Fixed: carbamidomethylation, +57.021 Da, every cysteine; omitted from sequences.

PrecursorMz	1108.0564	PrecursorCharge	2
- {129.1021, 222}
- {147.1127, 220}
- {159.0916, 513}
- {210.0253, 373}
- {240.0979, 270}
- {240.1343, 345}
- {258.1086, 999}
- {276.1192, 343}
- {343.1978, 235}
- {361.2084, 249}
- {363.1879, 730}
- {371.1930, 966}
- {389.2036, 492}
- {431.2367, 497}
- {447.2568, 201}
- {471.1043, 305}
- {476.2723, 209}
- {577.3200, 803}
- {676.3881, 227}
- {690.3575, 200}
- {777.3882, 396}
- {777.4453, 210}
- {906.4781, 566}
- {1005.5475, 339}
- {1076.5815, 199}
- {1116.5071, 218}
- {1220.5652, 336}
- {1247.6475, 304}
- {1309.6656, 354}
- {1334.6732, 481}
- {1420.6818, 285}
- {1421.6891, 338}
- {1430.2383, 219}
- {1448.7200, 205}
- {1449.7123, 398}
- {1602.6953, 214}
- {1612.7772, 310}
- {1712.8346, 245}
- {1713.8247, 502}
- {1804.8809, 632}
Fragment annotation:
* 129.1021 = y(1)-H2O
* 147.1127 = y(1)
* 258.1086 = b(3)-H2O
* 276.1192 = b(3)
* 361.2084 = a(4)
* 363.1879 = y(3)
* 371.1930 = b(4)-H2O
* 389.2036 = b(4)
* 476.2723 = y(4)
* 577.3200 = y(5)
* 676.3881 = y(6)
* 906.4781 = y(8)
* 1005.5475 = y(9)
* 1076.5815 = y(10)
* 1247.6475 = y(12)
* 1334.6732 = y(13)
* 1449.7123 = y(14)
* 1612.7772 = y(15)
* 1713.8247 = y(16)
Candidate sequences:
#1 TSSIITYN(+0.98)SGNAVETVTISEK	confident
Molecular formula: C94H155N23O38
Mass error: +3.6 ppm
Explained intensity: 56%
Bond coverage: 15 of 20
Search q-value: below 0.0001
Precursor neutral mass: 2214.098 Da

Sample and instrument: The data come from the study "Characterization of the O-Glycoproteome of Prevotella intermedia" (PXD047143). Biological source: Prevotella intermedia ATCC 25611 = DSM 20706. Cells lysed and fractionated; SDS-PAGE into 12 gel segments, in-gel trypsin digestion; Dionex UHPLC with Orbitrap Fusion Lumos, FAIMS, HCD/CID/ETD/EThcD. Sample conditions: strain: ATCC 25611. Digestion enzyme: trypsin. Run on Orbitrap Fusion Lumos.